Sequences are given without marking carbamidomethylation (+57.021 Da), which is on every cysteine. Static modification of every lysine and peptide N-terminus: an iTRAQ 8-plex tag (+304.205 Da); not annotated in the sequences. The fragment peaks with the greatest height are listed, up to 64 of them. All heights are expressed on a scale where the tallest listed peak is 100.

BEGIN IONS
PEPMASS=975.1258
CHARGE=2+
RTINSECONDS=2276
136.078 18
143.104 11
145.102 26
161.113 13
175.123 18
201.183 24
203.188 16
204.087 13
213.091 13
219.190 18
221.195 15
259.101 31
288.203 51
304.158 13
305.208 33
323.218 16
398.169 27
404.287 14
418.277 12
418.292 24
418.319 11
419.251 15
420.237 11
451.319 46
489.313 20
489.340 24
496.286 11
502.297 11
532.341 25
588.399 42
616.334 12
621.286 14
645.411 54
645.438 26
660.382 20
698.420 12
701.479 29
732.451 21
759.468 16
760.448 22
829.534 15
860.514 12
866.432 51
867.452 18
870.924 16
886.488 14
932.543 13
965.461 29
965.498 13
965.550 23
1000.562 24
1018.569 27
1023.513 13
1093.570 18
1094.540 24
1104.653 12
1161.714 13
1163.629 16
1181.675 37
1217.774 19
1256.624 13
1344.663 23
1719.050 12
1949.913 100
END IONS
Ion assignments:
mz,ion
305.208,whole tag
418.292,b1
451.319,y1
489.340,b2
588.399,b3
645.411,y3
701.479,b4
732.451,y4
829.534,b5
1104.653,b7
1217.774,b8
Top candidate: IAVIQFQISPPK, probability 99%
Monoisotopic mass: 1948.1971 Da | Precursor mass error: +20.5 ppm | Matched intensity: 23% | Bonds covered: 9 of 11 | Neutral mass: 1948.237 Da | Order taken from the database: F6-Q7

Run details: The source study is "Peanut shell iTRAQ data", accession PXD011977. Species: Arachis hypogaea. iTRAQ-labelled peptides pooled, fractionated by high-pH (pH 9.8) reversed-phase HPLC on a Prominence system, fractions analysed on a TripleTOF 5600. Sample details: run type: fraction series; material: shell; extract: high-pH reversed-phase peptide fraction; itraq channels: mixed treatment conditions. The digest was prepared with trypsin. Instrument = TripleTOF 5600.